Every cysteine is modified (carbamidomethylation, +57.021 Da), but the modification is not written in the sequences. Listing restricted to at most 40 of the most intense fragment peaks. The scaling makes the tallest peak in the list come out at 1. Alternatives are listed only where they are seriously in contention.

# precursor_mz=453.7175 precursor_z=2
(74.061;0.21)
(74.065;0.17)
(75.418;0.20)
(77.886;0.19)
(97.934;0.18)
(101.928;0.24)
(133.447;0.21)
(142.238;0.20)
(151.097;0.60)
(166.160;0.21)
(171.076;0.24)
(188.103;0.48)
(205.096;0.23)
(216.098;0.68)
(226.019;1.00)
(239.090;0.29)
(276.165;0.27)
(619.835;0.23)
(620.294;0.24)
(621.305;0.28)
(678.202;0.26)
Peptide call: NTATNETR
Probability correct: 90%
PTMs: none; Calculated monoisotopic mass: 905.4203 Da; Error: +0.2 ppm; Intensity explained: 28%; Cleavages seen: 3 of 7; Neutral mass: 905.420 Da; Stretches of unproven order: N1-T2, T4-E6, T7-R8
Peak identities: [(74.061, "immonium T"), (188.103, "a2"), (216.098, "b2"), (276.165, "y2"), (620.294, "y5")]

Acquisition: Conditions of this sample: organism: Helicobacter pylori. The digest was prepared with trypsin.